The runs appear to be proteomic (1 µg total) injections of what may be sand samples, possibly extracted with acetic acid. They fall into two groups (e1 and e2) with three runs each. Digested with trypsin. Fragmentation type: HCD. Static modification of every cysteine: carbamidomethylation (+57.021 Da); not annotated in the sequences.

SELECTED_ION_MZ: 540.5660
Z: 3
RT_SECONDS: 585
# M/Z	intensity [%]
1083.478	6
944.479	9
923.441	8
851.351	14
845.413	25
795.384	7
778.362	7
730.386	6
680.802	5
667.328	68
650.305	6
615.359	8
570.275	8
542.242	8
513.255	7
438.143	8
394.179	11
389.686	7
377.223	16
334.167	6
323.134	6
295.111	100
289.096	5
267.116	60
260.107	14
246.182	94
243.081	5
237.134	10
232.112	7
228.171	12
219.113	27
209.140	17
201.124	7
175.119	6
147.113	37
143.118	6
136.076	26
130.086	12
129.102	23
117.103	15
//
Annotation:
- immonium Y, 136.076
- y1, 175.119
- a2, 232.112
- b2, 260.107
- y6++, 334.167
- y7-NH3++, 389.686
- int. CYN, 438.143
- y4, 513.255
- y9++, 542.242
- y5, 570.275
- y6-NH3, 650.305
- y6, 667.328
- y11++, 680.802
- y7-NH3, 778.362
- y7, 795.384
- y8, 923.441
- y9, 1083.478
Candidate peptides:
1. VCYNCQQPGHNSR	secure, 99%
Modifications: only the fixed ones | Formula: C64H98N24O22S2 | Calculated mass: 1618.6729 Da | Share of listed intensity explained: 28% | Observed mass: 1618.676 Da | Order not shown by the fragments: V1-C2, Y3-N4, H10-S12